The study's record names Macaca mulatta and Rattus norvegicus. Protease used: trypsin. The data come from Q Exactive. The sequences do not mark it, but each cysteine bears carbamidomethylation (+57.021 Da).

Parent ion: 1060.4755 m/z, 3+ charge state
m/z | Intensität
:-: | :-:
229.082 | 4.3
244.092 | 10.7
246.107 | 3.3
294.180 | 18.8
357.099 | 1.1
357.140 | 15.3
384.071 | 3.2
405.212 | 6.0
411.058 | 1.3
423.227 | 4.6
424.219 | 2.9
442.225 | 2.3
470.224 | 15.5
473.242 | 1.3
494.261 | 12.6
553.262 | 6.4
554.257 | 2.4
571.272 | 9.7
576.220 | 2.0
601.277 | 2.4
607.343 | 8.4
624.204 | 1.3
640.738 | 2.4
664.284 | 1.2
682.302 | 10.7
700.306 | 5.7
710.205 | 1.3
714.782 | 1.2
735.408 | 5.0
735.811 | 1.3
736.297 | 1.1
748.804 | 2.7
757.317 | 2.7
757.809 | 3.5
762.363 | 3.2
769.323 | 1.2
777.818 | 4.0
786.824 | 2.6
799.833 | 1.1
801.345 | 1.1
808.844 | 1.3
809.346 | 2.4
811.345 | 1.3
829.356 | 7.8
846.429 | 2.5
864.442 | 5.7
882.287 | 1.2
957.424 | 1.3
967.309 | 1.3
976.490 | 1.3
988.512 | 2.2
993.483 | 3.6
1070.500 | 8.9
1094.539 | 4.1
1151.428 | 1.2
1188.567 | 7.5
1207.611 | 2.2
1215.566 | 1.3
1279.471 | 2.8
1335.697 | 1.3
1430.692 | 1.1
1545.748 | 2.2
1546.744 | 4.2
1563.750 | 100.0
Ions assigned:
m/z 473.242: y4
m/z 762.363: y7 +SAM
m/z 976.490: y9 +TL
m/z 1188.567: y11 +PD
m/z 1430.692: y13 +QN
Peptide: SMMQSLSQNPDLAAQM(+15.99)QNPDTLSAMSNPR
Probability: 25%
Alternatives: SMM(+15.99)QSLSQNPDLAAQMQNPDTLSAMSNPR, 20%; SM(+15.99)MQSLSQNPDLAAQMQNPDTLSAMSNPR, 15%; anything else, 40%
Localization is not certain.